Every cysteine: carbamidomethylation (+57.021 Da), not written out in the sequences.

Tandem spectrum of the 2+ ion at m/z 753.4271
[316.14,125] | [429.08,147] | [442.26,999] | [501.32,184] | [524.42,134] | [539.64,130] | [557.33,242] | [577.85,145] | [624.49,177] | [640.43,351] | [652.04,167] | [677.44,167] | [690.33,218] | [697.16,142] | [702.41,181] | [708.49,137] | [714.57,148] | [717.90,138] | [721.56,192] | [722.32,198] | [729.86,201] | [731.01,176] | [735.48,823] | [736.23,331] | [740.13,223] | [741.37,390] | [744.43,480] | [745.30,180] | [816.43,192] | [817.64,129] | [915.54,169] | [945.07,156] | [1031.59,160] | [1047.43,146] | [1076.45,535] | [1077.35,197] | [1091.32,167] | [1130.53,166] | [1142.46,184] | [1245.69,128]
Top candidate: ILHNLVGNAVVDNK
Conf.: 99%
Modifications: none; Molecular formula: C66H112N20O20; Intensity explained: 23%; Bonds covered: 8 of 13
Fragment assignments: [(744.43, "precursor-H2O++"), (640.43, "y12++"), (690.33, "b6"), (816.43, "y8"), (1142.46, "y11"), (915.54, "y9"), (1130.53, "b11"), (1031.59, "b10"), (697.16, "y13++"), (1245.69, "b12")]

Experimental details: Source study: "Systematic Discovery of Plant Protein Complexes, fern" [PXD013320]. The sample under study is from Ceratopteris richardii. Recorded for this sample: run type: fraction series; material: frond extract; extract: native extract, size exclusion chromatography. Protease used: trypsin. Which instrument? Orbitrap Fusion. Expect fragment mass errors of up to 0.5 m/z.